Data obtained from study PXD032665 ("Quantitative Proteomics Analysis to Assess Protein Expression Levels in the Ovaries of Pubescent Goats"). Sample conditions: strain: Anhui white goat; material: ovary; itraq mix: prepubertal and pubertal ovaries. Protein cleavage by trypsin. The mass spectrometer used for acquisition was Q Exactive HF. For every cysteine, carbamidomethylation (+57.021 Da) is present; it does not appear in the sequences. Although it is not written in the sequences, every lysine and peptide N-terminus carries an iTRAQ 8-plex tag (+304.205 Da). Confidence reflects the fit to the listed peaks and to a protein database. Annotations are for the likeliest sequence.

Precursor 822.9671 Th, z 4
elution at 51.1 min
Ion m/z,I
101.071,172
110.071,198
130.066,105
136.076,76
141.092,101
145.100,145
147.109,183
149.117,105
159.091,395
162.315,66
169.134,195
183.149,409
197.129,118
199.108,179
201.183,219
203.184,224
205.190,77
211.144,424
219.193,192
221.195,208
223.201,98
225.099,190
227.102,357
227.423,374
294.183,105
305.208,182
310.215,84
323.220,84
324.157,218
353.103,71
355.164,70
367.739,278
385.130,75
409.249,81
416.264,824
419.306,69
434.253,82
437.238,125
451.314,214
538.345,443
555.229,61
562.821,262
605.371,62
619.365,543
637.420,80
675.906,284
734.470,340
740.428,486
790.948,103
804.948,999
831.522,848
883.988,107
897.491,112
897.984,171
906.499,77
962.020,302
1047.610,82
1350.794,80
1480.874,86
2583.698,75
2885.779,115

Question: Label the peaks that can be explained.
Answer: {"y1": 451.314, "y2": 538.345, "y3": 637.420, "y4": 734.470, "y4^2": 367.739, "y5": 831.522, "y5^2": 416.264, "b1": 434.253, "b4^2": 562.821, "b5^2": 619.365, "b6": 1350.794, "b6^2": 675.906, "b7^2": 740.428, "b8^2": 804.948, "b9^2": 897.984, "b10^2": 962.020, "int VP-CO": 169.134, "int PL-CO": 183.149, "int VP": 197.129, "int PE-CO": 199.108, "int PL": 211.144, "int PE": 227.102, "int VPP": 294.183, "int PEP": 324.157, "int PEPL": 437.238, "imm. Q": 101.071, "imm. W": 159.091}

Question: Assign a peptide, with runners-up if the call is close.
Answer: EKEELIEEWQPEPLVPPVSK 99%

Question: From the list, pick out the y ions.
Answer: y1, y2, y3, y4 and y5.

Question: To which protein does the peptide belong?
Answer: Serine palmitoyltransferase 1 (SPTLC1, A0A452EWM6), residues 56 to 75; the same sequence is also encoded elsewhere (other genes: 4).

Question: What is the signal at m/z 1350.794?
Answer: The signal at m/z 1350.794 is annotated b6: the first 6 residues (EKEELI), charge 1+.

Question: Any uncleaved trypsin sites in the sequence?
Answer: 1 left uncut: after K2.